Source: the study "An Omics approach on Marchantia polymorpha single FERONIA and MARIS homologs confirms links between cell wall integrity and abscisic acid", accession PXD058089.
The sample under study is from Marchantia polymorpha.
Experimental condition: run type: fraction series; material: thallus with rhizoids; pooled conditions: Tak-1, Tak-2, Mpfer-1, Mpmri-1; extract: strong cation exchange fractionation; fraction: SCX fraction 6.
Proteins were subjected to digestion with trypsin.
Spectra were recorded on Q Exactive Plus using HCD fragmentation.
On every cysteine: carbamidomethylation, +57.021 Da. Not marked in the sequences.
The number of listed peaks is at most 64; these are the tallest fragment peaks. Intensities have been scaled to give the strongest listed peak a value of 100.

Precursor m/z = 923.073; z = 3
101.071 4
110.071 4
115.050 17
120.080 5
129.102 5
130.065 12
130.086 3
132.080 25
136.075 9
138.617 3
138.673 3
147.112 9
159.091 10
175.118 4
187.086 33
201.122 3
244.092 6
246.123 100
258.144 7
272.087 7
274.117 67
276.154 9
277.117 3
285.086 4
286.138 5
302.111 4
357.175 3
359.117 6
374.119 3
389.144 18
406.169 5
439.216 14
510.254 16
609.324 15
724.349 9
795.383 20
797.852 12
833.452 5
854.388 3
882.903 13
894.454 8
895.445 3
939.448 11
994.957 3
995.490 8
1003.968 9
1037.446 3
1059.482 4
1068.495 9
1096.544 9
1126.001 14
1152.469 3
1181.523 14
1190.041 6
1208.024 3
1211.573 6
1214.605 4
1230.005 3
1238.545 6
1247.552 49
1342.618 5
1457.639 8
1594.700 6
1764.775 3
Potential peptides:
- SWDQDEELGLHDMDTTVADVAYEK | 0.99
Explained intensity: 79%
Bonds covered: 22 of 23
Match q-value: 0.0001
Observed mass: 2766.197 Da
Marked peaks:
  101.071 imm. Q
  110.071 imm. H
  129.102 y1-H2O
  130.086 y1-NH3
  136.075 imm. Y
  147.112 y1
  159.091 imm. W
  201.122 TV internal
  244.092 DQ internal
  246.123 a2
  258.144 y2-H2O
  274.117 b2
  276.154 y2
  286.138 VAD internal
  302.111 WD internal
  357.175 ADVA internal
  359.117 DQD internal
  374.119 DEE internal
  389.144 b3
  439.216 y3
  510.254 y4
  609.324 y5
  724.349 y6
  795.383 y7
  797.852 y14++
  854.388 y15++
  882.903 y16++
  894.454 y8
  939.448 y17++
  994.957 y18-H2O++
  995.490 y9
  1003.968 y18++
  1059.482 y19-H2O++
  1068.495 y19++
  1096.544 y10
  1126.001 y20++
  1181.523 y21-NH3++
  1190.041 y21++
  1211.573 y11
  1238.545 y22-H2O++
  1247.552 y22++
  1342.618 y12
  1457.639 y13
  1594.700 y14